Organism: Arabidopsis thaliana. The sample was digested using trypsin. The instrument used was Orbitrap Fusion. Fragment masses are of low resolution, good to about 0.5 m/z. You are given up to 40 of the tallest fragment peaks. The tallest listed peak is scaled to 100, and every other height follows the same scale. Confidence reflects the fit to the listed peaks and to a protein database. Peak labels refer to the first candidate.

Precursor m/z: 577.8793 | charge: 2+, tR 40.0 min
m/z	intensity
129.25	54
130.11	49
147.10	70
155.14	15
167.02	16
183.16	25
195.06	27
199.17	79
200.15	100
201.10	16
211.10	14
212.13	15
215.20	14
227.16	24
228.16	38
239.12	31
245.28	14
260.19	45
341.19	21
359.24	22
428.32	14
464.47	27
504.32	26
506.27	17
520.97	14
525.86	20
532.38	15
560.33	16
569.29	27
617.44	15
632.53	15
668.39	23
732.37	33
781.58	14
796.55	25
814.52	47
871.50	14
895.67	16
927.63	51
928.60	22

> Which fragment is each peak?
y(1) 147.10 | y(2) 260.19 | y(3) 359.24 | y(7) 814.52 | y(8) 927.63 | y(8)^2 464.47 | y(9)^2 520.97 | b(2) 228.16 | b(3) 341.19 | b(8) 895.67 | b(2)-NH3 211.10 | a(2) 200.15 | a(4) 428.32 | b(7) or y(7)-H2O 796.55 | y(8) 13C 928.60

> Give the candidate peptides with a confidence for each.
NLLDKLVVLK
How sure: 99%

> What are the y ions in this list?
y1, y2, y3, y7, y8 and y9.